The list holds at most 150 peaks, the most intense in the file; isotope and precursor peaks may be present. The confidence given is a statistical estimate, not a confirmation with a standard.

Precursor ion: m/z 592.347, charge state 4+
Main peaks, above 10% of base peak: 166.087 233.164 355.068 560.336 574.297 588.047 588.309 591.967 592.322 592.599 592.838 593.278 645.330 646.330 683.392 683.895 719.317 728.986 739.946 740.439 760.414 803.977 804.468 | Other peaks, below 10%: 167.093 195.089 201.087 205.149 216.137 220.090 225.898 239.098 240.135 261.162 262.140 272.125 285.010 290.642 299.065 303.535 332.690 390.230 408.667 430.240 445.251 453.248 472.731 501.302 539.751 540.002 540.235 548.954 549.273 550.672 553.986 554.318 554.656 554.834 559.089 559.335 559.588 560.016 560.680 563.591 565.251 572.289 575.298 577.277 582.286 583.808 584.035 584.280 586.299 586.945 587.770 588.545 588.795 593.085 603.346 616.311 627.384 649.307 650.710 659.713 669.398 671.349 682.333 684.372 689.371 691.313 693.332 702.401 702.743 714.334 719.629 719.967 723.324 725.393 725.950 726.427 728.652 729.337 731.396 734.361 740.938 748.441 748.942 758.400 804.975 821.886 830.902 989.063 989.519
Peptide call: IFRPKHTRISELKAEAVKKD
P(correct): 90%
Modified residues: none
Molecular formula: C106H180N32O29
Theoretical neutral mass: 2365.3594 Da
Backbone bonds with an ion: 9 of 19
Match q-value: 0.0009
Source protein: Insulin-like growth factor-binding protein 5 (IGFBP5, P24593)
Organism: Homo sapiens
Order not shown by the fragments: I1-F2, P4-E11, A16-V17, K19-D20
Peak assignments: 683.392 is b11^2, 233.164 is a2, 739.946 is b12^2, 683.895 is b11^2 iso1, 560.336 is y5, 803.977 is b13^2, 760.414 is y7, 261.162 is b2, 262.140 is y2, 702.401 is b18^3, 650.710 is y17^3, 689.371 is y6, 659.713 is b17^3, 390.230 is y3, 501.302 is y9^2, 989.063 is b17^2, 272.125 is AEA internal

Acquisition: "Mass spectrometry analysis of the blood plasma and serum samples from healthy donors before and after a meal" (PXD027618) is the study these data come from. The analysed material came from Homo sapiens. Sample details: material: blood serum; clinical group: healthy; extract: endogenous peptides (below 10 kDa ultrafiltrate, C18 desalted). The peptides were measured without protease digestion. Instrument = Q Exactive HF.